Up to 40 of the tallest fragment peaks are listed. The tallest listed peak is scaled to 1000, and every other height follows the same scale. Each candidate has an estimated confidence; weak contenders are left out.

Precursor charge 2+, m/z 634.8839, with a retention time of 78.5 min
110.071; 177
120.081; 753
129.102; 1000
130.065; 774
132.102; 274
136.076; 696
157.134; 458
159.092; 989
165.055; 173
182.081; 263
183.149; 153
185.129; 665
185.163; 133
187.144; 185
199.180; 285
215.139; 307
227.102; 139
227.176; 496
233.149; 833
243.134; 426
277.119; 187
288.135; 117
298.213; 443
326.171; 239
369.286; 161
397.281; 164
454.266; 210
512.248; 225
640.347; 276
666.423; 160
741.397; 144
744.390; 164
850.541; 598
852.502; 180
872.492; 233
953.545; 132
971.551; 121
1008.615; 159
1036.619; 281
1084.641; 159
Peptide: LALVKPEVWTL, 99%
Modified residues: none; Chemical formula: C62H101N13O15; Theoretical neutral mass: 1267.7540 Da; Precursor mass error: -0.6 ppm; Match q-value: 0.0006; Precursor neutral mass: 1267.753 Da
Peak assignments: 159.09 = imm W | 233.15 = y(2) | 185.13 = b(2) | 850.54 = b(8) | 157.13 = a(2) | 298.21 = b(3) | 215.14 = y(2)-H2O | 1036.62 = b(9) | 132.10 = y(1) | 326.17 = internal PEV | 872.49 = y(7) | 512.25 = internal PEVW | 454.27 = internal VKPE | 744.39 = y(6) | 397.28 = b(4) | 369.29 = a(4) | 1084.64 = y(9) | 227.10 = internal PE | 953.55 = y(8)-H2O | 971.55 = y(8) | 288.14 = internal WT

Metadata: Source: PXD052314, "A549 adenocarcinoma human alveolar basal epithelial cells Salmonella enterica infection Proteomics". Species in the dataset: Escherichia coli and Homo sapiens. No protease step here; the peptides were measured undigested. The instrument in this experiment was Orbitrap Exploris 480; ions were fragmented by HCD.